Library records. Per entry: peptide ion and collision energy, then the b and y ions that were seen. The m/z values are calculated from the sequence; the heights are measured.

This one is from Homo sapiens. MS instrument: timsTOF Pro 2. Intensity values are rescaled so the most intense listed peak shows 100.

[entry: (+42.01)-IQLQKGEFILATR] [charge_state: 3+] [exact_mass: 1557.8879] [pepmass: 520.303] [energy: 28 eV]
mz	Abund	assignment
287.19	32	y5^2
347.20	30	y3
420.23	21	b7^2
460.29	100	y4
493.77	24	b8^2
525.30	4	b4
550.31	18	b9^2
573.37	75	y5
720.44	45	y6
839.46	5	b7
986.53	4	b8

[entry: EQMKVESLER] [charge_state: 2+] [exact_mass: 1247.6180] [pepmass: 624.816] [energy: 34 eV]
mz	Abund	assignment
258.11	10	b2
504.28	54	y4
616.31	23	b5
633.32	100	y5
732.39	80	y6
832.39	63	b7
860.48	42	y7
991.52	23	y8
1074.51	13	b9

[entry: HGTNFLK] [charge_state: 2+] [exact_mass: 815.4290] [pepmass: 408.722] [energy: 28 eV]
mz	Abund	assignment
195.09	73	b2
296.14	11	b3
410.18	100	b4
521.31	15	y4
557.25	44	b5

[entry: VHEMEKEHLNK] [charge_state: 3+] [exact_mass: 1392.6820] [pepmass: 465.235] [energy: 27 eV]
mz	Abund	assignment
237.13	100	b2
256.15	74	y4^2
261.16	13	y2
366.18	62	b3
374.24	27	y3
384.72	61	y6^2
510.73	61	b8^2
511.30	97	y4
514.76	26	y8^2
579.28	76	y9^2
626.26	22	b5
640.34	38	y5
647.81	73	y10^2
768.44	27	y6
897.48	13	y7

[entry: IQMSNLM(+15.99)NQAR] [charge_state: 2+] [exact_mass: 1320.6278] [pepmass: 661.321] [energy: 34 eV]
mz	Abund	assignment
242.15	46	b2
373.19	51	b3
488.26	54	y4
635.29	99	y5
687.35	100	b6
748.38	42	y6
862.42	51	y7
949.45	24	y8
1080.49	28	y9

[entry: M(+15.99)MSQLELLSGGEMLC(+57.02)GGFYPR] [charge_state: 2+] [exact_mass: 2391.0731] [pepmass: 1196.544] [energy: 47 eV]
mz	Abund	assignment
272.17	33	y2
366.12	72	b3
435.24	31	y3
494.17	60	b4
582.30	14	y4
607.26	100	b5
639.32	53	y5
696.35	58	y6
736.30	18	b6
849.38	41	b7
856.38	29	y7
962.47	72	b8
1049.50	51	b9
1100.50	32	y9
1229.54	62	y10
1286.57	40	y11
1292.59	13	b12
1343.59	62	y12
1423.63	13	b13
1430.62	83	y13
1543.70	14	y14
1656.79	27	y15

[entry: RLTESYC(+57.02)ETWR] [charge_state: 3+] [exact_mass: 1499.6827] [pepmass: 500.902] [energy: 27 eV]
mz	Abund	assignment
361.20	37	y2
371.24	18	b3
376.16	17	y5^2
455.71	35	b7^2
462.25	59	y3
500.28	75	b4
587.31	89	b5
591.29	92	y4
750.38	100	b6
751.32	47	y5
914.38	37	y6
1039.45	15	b8

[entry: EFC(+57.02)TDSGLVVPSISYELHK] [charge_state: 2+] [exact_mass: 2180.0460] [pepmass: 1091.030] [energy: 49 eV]
mz	Abund	assignment
397.26	48	y3
437.15	36	b3
526.30	43	y4
538.20	68	b4
653.22	30	b5
689.36	14	y5
740.26	100	b6
776.39	47	y6
797.28	75	b7
889.48	38	y7
910.36	38	b8
976.51	13	y8
1009.43	21	b9
1073.56	83	y9
1108.50	53	b10
1172.63	27	y10
1271.70	40	y11
1384.78	53	y12
1405.67	95	b13
1441.80	17	y13
1643.86	16	y15
1655.76	61	b15